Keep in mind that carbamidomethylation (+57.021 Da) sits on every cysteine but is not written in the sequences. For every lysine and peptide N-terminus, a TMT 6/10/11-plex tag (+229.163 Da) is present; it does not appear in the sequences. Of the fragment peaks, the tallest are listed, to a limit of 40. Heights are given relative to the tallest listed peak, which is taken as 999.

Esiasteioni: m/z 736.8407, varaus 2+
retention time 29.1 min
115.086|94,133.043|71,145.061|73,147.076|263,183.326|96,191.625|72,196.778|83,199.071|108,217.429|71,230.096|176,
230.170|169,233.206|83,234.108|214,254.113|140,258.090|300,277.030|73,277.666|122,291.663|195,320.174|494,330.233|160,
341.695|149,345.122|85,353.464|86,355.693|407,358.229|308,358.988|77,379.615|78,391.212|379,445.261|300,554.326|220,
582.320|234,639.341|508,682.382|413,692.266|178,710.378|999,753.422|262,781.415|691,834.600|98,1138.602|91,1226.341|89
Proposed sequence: QSHGAAPCSGGSQ
How sure: very strong
Precursor mass error: -0.6 ppm; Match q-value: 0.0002; Observed mass: 1471.667 Da
Fragment annotation: 147.076 = y1 +Q; 234.108 = y2 +S; 692.266 = y7; 358.229 = b1 +Q; 445.261 = b2 +S; 582.320 = b3 +H; 639.341 = b4 +G; 710.378 = b5 +A; 781.415 = b6 +A; 391.212 = b6^2; 330.233 = a1; 554.326 = a3; 682.382 = a5; 753.422 = a6; 145.061 = internal SG; 230.096 = internal PC-CO; 258.090 = internal PC; 345.122 = internal PCS; 133.043 = imm C(cam); 230.170 = tag ion

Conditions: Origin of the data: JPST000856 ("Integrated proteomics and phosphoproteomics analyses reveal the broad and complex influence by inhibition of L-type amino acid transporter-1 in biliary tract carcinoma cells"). Organism of origin: Homo sapiens. Sample details: strain: KKU-213; material: biliary tract cancer cells; extract: whole proteome. The proteins had been digested by trypsin. Instrument used: Q Exactive.